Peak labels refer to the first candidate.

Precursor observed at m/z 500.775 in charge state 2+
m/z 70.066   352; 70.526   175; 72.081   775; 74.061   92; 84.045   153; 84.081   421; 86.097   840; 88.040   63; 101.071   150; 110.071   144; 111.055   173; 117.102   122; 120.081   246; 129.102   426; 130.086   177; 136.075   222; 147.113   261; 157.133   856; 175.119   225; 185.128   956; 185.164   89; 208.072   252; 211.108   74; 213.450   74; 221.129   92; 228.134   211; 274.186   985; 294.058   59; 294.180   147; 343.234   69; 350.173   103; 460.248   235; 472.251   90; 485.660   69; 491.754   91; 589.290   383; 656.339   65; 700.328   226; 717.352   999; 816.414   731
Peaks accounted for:
- 175.12: y1 +R
- 274.19: y2 +V
- 460.25: y4 +AD
- 589.29: y5 +E
- 717.35: y6 +Q
- 816.41: y7 +V
- 185.13: b2 +AL
- 700.33: y6-NH3
- 350.17: y6-H2O 2+
- 157.13: a2
- 228.13: int. VQ
- 72.08: V immonium
- 84.05: E-H2O immonium
- 86.10: L/I immonium
- 88.04: D immonium
- 101.07: Q immonium
Rank 1: ALVQEADVR
Confidence in the match: very high
Next best: none in contention
PTMs: none
Share of listed intensity explained: 66%
Cleavages seen: 6 of 8
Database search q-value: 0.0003
Observed mass: 999.535 Da
Stretches of unproven order: A1-L2, A6-D7

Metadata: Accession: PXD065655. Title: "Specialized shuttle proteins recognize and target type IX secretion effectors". The analysed material came from Flavobacterium johnsoniae. Sample conditions: strain: CJ1827 (streptomycin-resistant derivative of ATCC 17061); material: cell lysate; medium: Casitone Yeast Extract (CYE); extract: anti-GFP co-immunoprecipitation after DSSO cross-linking. The proteins had been digested by trypsin. The data come from Q Exactive Plus. Multiply charged fragments may be listed at their singly charged m/z, since the data were charge-deconvoluted.